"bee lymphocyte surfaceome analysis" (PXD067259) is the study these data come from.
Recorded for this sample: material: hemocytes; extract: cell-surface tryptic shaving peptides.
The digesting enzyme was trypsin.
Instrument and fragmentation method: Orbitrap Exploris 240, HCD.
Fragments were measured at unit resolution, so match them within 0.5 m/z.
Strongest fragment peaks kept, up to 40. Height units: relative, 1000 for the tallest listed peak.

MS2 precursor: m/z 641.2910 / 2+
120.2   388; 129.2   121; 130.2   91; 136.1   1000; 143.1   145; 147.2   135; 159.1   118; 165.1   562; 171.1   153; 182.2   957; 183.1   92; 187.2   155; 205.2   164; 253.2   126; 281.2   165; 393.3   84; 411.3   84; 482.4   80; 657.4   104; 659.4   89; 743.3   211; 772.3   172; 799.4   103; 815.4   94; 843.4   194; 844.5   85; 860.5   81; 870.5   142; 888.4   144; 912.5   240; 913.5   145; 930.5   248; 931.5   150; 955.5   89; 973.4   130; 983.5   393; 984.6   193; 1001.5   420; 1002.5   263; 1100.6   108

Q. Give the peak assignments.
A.
136.1  immonium Y
143.1  a2
165.1  y1-NH3
171.1  b2
182.2  y1
281.2  y2
657.4  b6
772.3  b7
815.4  a8
843.4  b8
844.5  b8 isotope
912.5  b9-H2O
913.5  b9-H2O isotope
930.5  b9
931.5  b9 isotope
973.4  a10
983.5  b10-H2O
984.6  b10-H2O isotope
1001.5  b10
1002.5  b10 isotope
1100.6  b11

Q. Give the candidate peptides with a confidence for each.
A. LGYGEHDASAVY (0.99)